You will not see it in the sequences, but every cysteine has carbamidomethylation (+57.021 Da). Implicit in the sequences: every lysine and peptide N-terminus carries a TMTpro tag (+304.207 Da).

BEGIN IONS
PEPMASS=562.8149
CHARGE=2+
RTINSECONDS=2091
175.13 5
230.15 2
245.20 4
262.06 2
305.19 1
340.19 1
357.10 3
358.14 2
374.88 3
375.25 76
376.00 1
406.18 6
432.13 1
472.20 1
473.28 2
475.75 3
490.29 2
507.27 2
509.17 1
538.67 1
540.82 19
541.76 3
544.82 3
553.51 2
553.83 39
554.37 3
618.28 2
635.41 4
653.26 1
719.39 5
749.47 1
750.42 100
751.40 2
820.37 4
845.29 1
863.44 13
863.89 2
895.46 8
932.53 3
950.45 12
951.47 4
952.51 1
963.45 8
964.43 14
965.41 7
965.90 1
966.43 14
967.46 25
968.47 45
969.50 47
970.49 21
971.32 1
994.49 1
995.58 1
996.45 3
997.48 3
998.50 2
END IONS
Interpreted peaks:
175.13 y1
245.20 y2-NH3
375.25 y3
406.18 b1
473.28 y4-NH3
507.27 b2
553.83 parent-H2O(2+)
635.41 b3
719.39 y6
750.42 b4
751.40 b4 isotope
863.44 b5
932.53 b6-H2O
950.45 b6
951.47 b6 isotope
Interpretation: TTQDLSR
Confidence: near certain, 99%
PTMs: only the fixed ones
Calculated mass: 1123.6158 Da
Mass error: -0.5 ppm
Species: Streptomyces formicae
Measured neutral mass: 1123.615 Da

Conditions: Taxonomy: Streptomyces formicae. Sample details: material: whole-cell biomass; medium: SFM agar; time: 5 days growth. Proteins were cut into peptides with trypsin. Fragment spectra were generated by CID and measured on Orbitrap Eclipse. Fragment m/z values are accurate only to about 0.5.